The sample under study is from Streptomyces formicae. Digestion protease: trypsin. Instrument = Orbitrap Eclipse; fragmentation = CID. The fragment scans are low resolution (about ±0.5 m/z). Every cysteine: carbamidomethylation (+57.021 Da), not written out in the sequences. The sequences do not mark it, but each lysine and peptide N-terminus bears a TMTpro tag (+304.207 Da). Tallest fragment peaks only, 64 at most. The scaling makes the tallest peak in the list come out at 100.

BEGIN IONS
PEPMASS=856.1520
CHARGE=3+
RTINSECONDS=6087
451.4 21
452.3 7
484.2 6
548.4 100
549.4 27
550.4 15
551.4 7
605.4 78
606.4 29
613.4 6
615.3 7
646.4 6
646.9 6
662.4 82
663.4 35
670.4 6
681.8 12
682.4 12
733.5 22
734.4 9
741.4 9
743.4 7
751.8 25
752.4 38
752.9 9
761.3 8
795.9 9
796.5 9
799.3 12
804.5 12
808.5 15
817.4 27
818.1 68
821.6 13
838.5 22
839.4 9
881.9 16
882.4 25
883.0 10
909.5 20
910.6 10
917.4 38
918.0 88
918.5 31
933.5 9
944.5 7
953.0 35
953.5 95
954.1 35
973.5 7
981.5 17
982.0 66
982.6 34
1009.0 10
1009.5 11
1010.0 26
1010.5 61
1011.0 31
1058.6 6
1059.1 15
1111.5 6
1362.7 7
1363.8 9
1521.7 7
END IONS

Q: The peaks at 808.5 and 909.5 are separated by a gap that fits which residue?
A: The interval measures 101.0 and matches threonine (T), residue mass 101.0.

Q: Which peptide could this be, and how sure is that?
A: LFGSVTPADVASAIEAAGGPK
How sure: confident, 99%
Other contenders: nothing close

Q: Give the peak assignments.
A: 548.4 (y2), 953.5 (b17^2+), 918.0 (b16^2+), 662.4 (y4), 605.4 (y3), 982.0 (b18^2+), 1010.5 (b19^2+), 663.4 (y4 isotope), 606.4 (y3 isotope), 817.4 (b14^2+), 549.4 (y2 isotope), 882.4 (b15^2+), 733.5 (y5), 451.4 (y1), 909.5 (b6), 808.5 (b5), 804.5 (y6), 681.8 (b11^2+), 910.6 (b6 isotope), 933.5 (y7), 734.4 (y5 isotope), 761.3 (b13^2+), 452.3 (y1 isotope), 1362.7 (b11), 646.4 (b10^2+), 1058.6 (b20^2+)

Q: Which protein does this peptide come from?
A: Large ribosomal subunit protein bL9 (rplI, A0A291QBQ0), residues 89 to 109.

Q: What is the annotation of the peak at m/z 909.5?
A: The peak at m/z 909.5 comes from b6, that is, the first 6 residues (LFGSVT), charge 1+.

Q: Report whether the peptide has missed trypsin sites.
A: No.